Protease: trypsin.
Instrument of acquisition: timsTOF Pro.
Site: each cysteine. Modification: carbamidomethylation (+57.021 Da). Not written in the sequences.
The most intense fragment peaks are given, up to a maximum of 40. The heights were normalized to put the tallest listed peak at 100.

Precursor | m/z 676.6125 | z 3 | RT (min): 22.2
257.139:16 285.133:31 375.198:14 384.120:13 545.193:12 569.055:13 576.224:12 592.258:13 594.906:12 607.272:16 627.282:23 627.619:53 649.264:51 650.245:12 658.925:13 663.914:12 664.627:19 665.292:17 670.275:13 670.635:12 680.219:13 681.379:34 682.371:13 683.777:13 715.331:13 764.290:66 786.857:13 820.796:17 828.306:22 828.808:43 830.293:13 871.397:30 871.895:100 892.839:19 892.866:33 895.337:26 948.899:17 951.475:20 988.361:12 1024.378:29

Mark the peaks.
y(6) = 764.290; y(5) = 649.264; b(6) = 681.379; y(8) = 1024.378; y(7) = 895.337; y(13)(2+) = 828.306; y(15)(2+) = 948.899; y(4) = 592.258

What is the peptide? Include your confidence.
MLKPPNYCEMDGQCER
P(correct): 0.99